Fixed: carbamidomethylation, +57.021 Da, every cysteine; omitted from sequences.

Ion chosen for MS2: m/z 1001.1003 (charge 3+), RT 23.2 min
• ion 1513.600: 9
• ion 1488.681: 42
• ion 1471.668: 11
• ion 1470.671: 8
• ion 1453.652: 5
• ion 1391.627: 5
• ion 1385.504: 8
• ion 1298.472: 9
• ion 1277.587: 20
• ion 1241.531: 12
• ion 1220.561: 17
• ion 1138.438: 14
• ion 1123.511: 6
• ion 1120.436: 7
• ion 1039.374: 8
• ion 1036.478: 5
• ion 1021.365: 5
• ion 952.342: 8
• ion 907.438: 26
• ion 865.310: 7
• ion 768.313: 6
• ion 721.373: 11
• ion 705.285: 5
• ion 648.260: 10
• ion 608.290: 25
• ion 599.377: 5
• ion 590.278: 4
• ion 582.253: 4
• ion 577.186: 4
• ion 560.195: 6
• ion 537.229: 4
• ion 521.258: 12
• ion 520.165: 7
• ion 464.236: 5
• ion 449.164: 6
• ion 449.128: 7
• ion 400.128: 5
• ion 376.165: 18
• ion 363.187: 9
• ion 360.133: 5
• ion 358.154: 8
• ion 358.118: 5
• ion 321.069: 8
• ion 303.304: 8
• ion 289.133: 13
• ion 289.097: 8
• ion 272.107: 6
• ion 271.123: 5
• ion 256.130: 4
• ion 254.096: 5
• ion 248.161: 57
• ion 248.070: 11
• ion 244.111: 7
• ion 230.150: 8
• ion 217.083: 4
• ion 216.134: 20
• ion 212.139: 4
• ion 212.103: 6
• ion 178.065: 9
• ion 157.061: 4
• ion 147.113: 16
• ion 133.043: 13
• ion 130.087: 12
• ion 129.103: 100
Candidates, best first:
* KCCQAGCSSVCSKPNGPSEGELSGTDTK | 99%
Explained intensity: 88%
Protein match: WAP four-disulfide core domain protein 2 (Wfdc2, Q9DAU7)
Protein positions: 60-87
Species: Mus musculus
Measured neutral mass: 3000.279 Da
Order not fixed by the main ion series: K1-C2, Q4-A5, G20-E21
Fragment ions: y1 = 147.113; y2 = 248.161; y3 = 363.187; y4 = 464.236; y5 = 521.258; y6 = 608.290; y7 = 721.373; y9 = 907.438; y10 = 1036.478; y11 = 1123.511; y12 = 1220.561; y13 = 1277.587; y14 = 1391.627; y15 = 1488.681; b2 = 289.133; b3 = 449.164; b5 = 648.260; b6 = 705.285; b7 = 865.310; b8 = 952.342; b9 = 1039.374; b10 = 1138.438; b11 = 1298.472; b12 = 1385.504; b13 = 1513.600; y1-H2O = 129.103; y1-NH3 = 130.087; y2-H2O = 230.150; y6-H2O = 590.278; y15-H2O = 1470.671; y15-NH3 = 1471.668; b2-H2O = 271.123; b2-NH3 = 272.107; b4-NH3 = 560.195; b9-H2O = 1021.365; b10-H2O = 1120.436; int(PN) = 212.103; int(SK) = 216.134; int(SE) = 217.083; int(CS) = 248.070; int(CQ) = 289.097; int(CC) = 321.069; int(CSK-H2O) = 358.154; int(CQA) = 360.133; int(CSK) = 376.165; int(CCQ) = 449.128; int(CCQA) = 520.165; int(PNGPSE) = 582.253; imm C(cam) = 133.043

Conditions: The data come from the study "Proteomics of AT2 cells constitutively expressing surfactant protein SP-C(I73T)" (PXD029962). Taxon: Mus musculus. Experimental condition: strain: C57BL/6J; material: isolated lung alveolar type 2 cells; genotype: Sftpc I73T knock-in (I73T/CreERT). Digest: trypsin. Fragmentation was carried out by HCD, with Q Exactive HF as the instrument.